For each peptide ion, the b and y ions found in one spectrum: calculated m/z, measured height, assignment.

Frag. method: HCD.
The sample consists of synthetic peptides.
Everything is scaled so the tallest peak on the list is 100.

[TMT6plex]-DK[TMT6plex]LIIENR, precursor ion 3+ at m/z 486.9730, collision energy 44
175.119 96 y1
289.162 92 y2
345.197 60 b1
351.731 56 b2 2+
408.273 100 b3 2+
418.204 16 y3
464.815 94 b4 2+
521.357 15 b5 2+
531.289 26 y4
557.861 20 y7 2+
642.900 4 b7 2+
644.373 21 y5
702.455 6 b2
757.457 14 y6
815.539 7 b3

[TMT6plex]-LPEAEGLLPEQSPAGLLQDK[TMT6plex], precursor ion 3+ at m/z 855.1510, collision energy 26
343.254 4 b1
366.726 2 y4 2+
376.276 11 y1
491.303 12 y2
535.824 32 y8 2+
569.350 2 b3
579.340 8 y9 2+
619.361 20 y3
640.387 2 b4
643.369 4 y10 2+
732.445 21 y4
756.417 61 y12 2+
769.429 5 b5
812.959 6 y13 2+
826.451 21 b6
845.529 4 y5
902.551 13 y6
939.535 35 b7
973.588 4 y7
1052.619 100 b8
1070.641 42 y8
1157.673 14 y9
1278.714 6 b10
1285.731 3 y10
1406.773 5 b11
1414.774 2 y11
1493.805 11 b12
1511.827 16 y12

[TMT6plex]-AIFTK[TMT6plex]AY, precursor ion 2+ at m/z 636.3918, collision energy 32
301.207 80 b1
414.291 68 b2
510.336 60 b5 2+
545.855 78 b6 2+
561.360 44 b3
610.376 28 y3
662.407 25 b4
711.424 46 y4
858.492 100 y5
971.576 88 y6

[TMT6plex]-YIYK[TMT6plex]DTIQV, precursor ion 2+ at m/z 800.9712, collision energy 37
246.145 3 y2
393.234 39 b1
506.318 23 b2
513.823 8 b4 2+
571.337 100 b5 2+
621.860 59 b6 2+
669.381 15 b3
678.402 34 b7 2+
742.432 30 b8 2+
932.561 7 y6
1026.639 1 b4
1095.625 10 y7
1141.666 5 b5
1208.709 8 y8
1242.714 4 b6
1355.797 2 b7

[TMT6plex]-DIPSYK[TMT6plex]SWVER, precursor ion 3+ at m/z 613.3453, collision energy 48
175.119 43 y1
304.162 5 y2
345.197 100 b1
403.230 4 y3
458.281 28 b2
555.334 3 b3
581.847 7 b6 2+
589.309 4 y4
625.363 7 b7 2+
642.366 8 b4
676.341 5 y5
690.877 4 y9 2+
747.419 2 y10 2+
805.429 3 b5
1380.747 2 y9

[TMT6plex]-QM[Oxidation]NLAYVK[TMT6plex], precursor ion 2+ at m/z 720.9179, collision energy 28
358.229 73 b1
376.276 100 y1
475.344 39 y2
505.264 11 b2
619.307 12 b3
638.407 43 y3
709.445 49 y4
732.391 22 b4
803.428 18 b5
822.529 10 y5
966.492 13 b6
1065.560 16 b7
1083.607 13 y7

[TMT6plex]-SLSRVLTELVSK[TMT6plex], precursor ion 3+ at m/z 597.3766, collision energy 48
317.202 26 b1
337.213 39 b4 2+
376.276 45 y1
386.748 4 b5 2+
430.286 36 b2
443.290 4 b6 2+
463.308 100 y2
493.813 6 b7 2+
517.318 21 b3
558.335 59 b8 2+
562.376 45 y3
614.877 17 b9 2+
664.411 5 b10 2+
673.419 5 b4
675.460 21 y4
680.922 1 y10 2+
707.927 3 b11 2+
737.464 2 y11 2+
772.488 2 b5
804.503 9 y5
885.572 2 b6
905.551 9 y6
986.620 2 b7
1018.635 4 y7
1115.662 13 b8
1117.703 3 y8
1228.746 4 b9

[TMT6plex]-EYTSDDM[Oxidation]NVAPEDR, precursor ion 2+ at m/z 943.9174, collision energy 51
175.119 100 y1
290.146 40 y2
359.213 79 b1
474.216 2 y8 2+
516.241 17 y4
522.276 30 b2
587.278 9 y5
623.324 15 b3
686.347 4 y6
710.356 6 b4
800.390 5 y7
825.383 18 b5
940.410 27 b6

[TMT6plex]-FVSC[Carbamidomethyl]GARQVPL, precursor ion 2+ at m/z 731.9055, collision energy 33
229.155 100 y2
328.223 5 y3
377.239 61 b1
476.307 35 b2
504.268 46 b7 2+
563.339 13 b3
568.298 40 b8 2+
612.383 3 y5
617.832 89 b9 2+
666.358 18 b10 2+
683.420 2 y6
740.441 9 y7
780.391 11 b5
851.428 14 b6
900.472 8 y8
987.504 32 y9
1007.529 3 b7
1086.572 30 y10
1135.588 2 b8
1234.656 22 b9

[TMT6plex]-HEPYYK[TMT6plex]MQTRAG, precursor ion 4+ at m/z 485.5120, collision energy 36
147.076 1 y2
184.118 12 b1 2+
248.639 17 b2 2+
297.166 74 b3 2+
303.178 2 y3
367.229 81 b1
378.698 6 b4 2+
404.225 14 y4
426.241 8 b6 3+
481.925 8 y10 3+
496.272 74 b2
510.795 62 y7 2+
532.284 17 y5
592.326 100 y8 2+
593.324 33 b3
638.858 4 b6 2+
663.324 21 y6
673.858 44 y9 2+
722.384 39 y10 2+
756.388 7 b4
786.906 1 y11 2+

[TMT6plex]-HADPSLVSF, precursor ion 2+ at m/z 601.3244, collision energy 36
166.086 22 y1
253.118 22 y2
325.677 9 b4 2+
367.229 11 b1
369.193 28 b5 2+
425.735 2 b6 2+
438.266 10 b2
553.293 100 b3
650.346 3 b4
737.378 54 b5
850.462 44 b6
949.530 7 b7

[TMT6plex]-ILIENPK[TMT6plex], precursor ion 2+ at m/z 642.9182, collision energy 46
343.254 100 b1
376.276 29 y1
456.338 77 b2
473.328 89 y2
569.422 22 b3
587.371 10 y3
698.465 16 b4
716.414 7 y4
812.508 6 b5
829.498 3 y5
942.582 2 y6

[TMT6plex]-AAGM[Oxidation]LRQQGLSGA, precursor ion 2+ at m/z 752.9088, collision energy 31
301.207 100 b1
372.244 67 b2
636.358 67 b10 2+
679.874 67 b11 2+
708.385 33 b12 2+

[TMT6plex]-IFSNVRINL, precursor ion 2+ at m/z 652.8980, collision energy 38
132.102 4 y1
246.145 23 y2
343.254 90 b1
359.229 4 y3
473.787 96 b6 2+
490.323 39 b2
515.330 8 y4
530.329 11 b7 2+
577.355 26 b3
587.351 38 b8 2+
614.398 11 y5
691.398 91 b4
728.441 9 y6
790.466 34 b5
815.473 26 y7
946.567 2 b6
962.542 100 y8
1059.651 1 b7